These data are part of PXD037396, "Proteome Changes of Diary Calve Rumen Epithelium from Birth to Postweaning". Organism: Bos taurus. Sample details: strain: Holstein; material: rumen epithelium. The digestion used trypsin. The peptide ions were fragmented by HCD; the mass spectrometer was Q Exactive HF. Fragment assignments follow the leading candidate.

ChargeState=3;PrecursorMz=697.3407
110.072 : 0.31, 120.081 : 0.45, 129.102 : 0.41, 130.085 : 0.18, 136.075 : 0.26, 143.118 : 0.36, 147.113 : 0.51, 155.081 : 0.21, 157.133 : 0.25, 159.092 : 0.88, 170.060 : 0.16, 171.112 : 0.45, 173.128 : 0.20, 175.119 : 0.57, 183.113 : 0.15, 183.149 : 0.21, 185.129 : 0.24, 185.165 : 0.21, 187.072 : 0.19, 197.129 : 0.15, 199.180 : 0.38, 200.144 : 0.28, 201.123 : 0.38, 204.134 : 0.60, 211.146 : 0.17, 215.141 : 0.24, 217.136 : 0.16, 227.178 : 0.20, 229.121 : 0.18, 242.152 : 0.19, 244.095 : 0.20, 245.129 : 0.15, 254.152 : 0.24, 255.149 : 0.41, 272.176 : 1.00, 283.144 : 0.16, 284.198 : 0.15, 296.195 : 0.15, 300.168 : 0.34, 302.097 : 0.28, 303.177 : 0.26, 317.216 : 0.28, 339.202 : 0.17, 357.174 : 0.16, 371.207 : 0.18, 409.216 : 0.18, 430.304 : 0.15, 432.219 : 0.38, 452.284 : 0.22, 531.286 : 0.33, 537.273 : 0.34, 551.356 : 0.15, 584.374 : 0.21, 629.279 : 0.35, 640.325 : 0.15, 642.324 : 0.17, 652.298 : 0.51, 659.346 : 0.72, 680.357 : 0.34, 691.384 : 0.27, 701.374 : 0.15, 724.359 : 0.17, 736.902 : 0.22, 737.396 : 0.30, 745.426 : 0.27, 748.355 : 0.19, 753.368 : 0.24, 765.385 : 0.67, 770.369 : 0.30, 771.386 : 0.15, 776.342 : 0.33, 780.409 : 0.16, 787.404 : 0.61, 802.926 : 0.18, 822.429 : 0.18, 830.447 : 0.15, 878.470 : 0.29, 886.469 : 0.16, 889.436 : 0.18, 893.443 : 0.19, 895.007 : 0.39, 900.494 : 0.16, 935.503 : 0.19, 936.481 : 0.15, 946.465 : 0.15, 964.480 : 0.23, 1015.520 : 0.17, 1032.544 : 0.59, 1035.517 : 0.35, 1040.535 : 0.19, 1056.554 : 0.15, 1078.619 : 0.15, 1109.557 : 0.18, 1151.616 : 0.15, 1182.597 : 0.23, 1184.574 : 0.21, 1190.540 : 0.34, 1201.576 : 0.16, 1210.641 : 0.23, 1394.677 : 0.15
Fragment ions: 659.346 (y5), 787.404 (y6), 175.119 (y1), 120.081 (F immonium), 171.112 (a2), 432.219 (y3), 629.279 (b6), 1190.540 (b11), 776.342 (b7), 531.286 (y4), 770.369 (y6-NH3), 302.097 (int(GED)), 303.177 (y2), 1184.574 (y10-NH3), 748.355 (a7), 889.436 (b8), 642.324 (y5-NH3), 1015.520 (y8), 900.494 (y7), 357.174 (int(DLQ)), 1201.576 (y10), 946.465 (b9)
Peptide candidates:
* TPETAEFLGEDLQQVEQR (confidence 99%)
PTMs: none; Elemental formula: C89H140N24O34; Monoisotopic mass: 2088.9964 Da; Matched intensity: 25%; Protein: SH3 domain binding protein 1 (SH3BP1, E1BH11); Protein positions: 21-38